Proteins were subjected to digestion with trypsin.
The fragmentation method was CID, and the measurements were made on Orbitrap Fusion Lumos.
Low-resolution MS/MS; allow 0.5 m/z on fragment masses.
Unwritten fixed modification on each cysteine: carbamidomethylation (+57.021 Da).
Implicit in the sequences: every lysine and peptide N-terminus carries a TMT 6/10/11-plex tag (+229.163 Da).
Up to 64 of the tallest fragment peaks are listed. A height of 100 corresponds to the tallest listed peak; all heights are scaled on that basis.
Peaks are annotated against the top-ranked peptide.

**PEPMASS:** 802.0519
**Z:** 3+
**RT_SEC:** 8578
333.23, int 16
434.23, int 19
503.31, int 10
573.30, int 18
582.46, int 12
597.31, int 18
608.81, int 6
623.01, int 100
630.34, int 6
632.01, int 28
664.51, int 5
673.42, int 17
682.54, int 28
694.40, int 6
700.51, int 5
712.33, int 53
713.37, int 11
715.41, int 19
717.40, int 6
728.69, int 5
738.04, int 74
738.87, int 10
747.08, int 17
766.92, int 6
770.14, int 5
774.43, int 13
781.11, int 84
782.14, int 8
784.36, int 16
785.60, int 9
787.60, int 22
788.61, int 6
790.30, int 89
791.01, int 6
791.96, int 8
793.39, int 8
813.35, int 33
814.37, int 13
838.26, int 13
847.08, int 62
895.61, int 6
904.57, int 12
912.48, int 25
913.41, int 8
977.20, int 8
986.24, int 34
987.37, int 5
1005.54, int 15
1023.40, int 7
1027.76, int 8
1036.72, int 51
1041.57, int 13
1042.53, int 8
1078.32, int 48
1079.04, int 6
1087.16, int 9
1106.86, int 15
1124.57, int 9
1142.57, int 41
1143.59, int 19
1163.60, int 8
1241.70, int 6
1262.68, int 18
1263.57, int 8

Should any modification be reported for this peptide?
No.

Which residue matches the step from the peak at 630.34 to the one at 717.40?
Between the peaks lies a gap of 87.06, matching serine (S), for which the residue mass is 87.03.

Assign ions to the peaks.
y3 +TGR 333.23
y4 +T 434.23
y5 +Y 597.31
y6 +D 712.33
y7 +T 813.35
y8 +V 912.48
y9 +E 1041.57
y10 +T 1142.57
y11 +V 1241.70
y13++ +GT 700.51
b4 630.34
b5 +S 717.40
b8 +CGA 1005.54
b8++ 503.31
b10 +GT 1163.60
b10++ 582.46
b11 +V 1262.68
b11++ 632.01
b12++ +T 682.54
b13++ +E 747.08
b15++ +VT 847.08
b16++ +D 904.57
b17++ +Y 986.24
b18++ +T 1036.72
b19++ +T 1087.16
y6-H2O 694.40
y9-H2O 1023.40
y10-H2O 1124.57
b10-H2O++ 573.30
b11-H2O++ 623.01
b12-H2O++ 673.42
b13-H2O++ 738.04
b14-H2O++ 787.60
b17-H2O++ 977.20
b19-H2O++ 1078.32
y6 13C 713.37
y7 13C 814.37
y8 13C 913.41
y9 13C 1042.53
y10 13C 1143.59
b11 13C 1263.57

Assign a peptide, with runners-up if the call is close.
GLTESCGAGTVTEVTDYTTGR
Conf.: 99%

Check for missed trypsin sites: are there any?
None were missed.